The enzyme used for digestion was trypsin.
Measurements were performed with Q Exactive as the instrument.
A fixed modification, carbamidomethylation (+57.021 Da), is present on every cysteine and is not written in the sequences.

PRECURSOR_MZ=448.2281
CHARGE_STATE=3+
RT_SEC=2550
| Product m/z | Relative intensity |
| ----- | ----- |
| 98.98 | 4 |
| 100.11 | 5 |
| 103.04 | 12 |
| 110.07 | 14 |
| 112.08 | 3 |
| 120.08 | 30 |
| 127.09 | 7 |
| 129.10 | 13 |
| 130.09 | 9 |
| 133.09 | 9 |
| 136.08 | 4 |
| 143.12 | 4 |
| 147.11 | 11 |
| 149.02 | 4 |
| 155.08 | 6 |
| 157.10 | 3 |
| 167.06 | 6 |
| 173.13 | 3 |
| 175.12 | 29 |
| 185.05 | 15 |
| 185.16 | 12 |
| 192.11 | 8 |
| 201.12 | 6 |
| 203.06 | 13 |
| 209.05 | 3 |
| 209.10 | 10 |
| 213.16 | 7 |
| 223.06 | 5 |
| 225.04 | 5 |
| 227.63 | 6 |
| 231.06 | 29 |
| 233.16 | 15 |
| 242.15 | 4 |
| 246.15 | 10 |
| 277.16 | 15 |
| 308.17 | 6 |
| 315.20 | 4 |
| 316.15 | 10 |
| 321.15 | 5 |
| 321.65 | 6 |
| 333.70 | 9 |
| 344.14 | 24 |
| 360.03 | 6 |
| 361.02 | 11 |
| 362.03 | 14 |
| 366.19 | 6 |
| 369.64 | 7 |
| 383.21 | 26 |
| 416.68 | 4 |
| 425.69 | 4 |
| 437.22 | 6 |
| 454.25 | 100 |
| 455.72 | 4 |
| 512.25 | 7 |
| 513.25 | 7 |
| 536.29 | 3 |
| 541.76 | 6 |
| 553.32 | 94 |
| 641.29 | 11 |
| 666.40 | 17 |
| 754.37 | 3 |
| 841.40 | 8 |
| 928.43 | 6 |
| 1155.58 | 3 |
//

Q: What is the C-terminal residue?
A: R, arginine.

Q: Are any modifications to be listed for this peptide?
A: Nope.

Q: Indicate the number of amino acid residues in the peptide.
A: Peptide length = 12 residues.

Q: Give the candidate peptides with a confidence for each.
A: LFGPSSLEHAER, 0.99

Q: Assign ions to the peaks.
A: {"175.12": "y1", "512.25": "y4", "641.29": "y5", "321.15": "y5++", "754.37": "y6", "841.40": "y7", "928.43": "y8", "513.25": "y9++", "541.76": "y10++", "455.72": "y8-H2O++", "233.16": "a2", "110.07": "immonium H", "120.08": "immonium F"}

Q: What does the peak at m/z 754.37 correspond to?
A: The peak at m/z 754.37 is assigned to y6, which represents the last 6 residues (LEHAER), charge 1+.

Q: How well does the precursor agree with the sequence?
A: Theoretical m/z = 448.2298, thus error = -3.9 ppm.

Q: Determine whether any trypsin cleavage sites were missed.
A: Missed cleavages: none.